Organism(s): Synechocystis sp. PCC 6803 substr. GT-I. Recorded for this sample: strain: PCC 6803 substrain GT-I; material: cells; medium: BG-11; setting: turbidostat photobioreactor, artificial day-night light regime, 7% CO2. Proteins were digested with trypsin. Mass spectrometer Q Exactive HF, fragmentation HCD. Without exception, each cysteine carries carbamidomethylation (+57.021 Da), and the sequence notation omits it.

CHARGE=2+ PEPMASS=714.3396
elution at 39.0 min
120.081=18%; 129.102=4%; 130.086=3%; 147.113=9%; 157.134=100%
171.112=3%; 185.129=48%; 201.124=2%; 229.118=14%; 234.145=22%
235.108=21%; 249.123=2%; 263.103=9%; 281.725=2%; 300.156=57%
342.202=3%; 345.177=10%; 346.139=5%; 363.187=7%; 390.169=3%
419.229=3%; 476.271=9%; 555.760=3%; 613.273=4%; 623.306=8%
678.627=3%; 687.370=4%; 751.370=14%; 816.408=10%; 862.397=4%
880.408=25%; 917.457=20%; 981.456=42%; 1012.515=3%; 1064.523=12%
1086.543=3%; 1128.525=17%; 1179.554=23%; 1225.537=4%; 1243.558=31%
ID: ALDFTEQM[Oxidation]LESK (99%)
Molecular formula: C61H98N14O23S
Intensity explained: 96%
Protein: Uncharacterized protein sll1526 (sll1526, P74360)
Neutral mass: 1426.665 Da
Order not shown by the fragments: A1-L2
Fragment annotation: {"imm F": 120.081, "y(1)-H2O": 129.102, "y(1)-NH3": 130.086, "y(1)": 147.113, "a(2)": 157.134, "b(2)": 185.129, "internal LD-CO": 201.124, "internal LD": 229.118, "y(2)": 234.145, "internal DF-CO": 235.108, "internal FT": 249.123, "internal DF": 263.103, "b(3)": 300.156, "y(3)-H2O": 345.177, "y(3)": 363.187, "internal M[Oxidation]LE": 390.169, "y(4)": 476.271, "y(9)-H2O^2+": 555.760, "y(10)-H2O^2+": 613.273, "y(5)": 623.306, "y(6)-CH4SO": 687.370, "y(6)": 751.370, "y(7)-CH4SO": 816.408, "y(7)-H2O": 862.397, "y(7)": 880.408, "y(8)-CH4SO": 917.457, "y(8)": 981.456, "y(9)-CH4SO": 1064.523, "y(9)": 1128.525, "y(10)-CH4SO": 1179.554, "y(10)-H2O": 1225.537, "y(10)": 1243.558}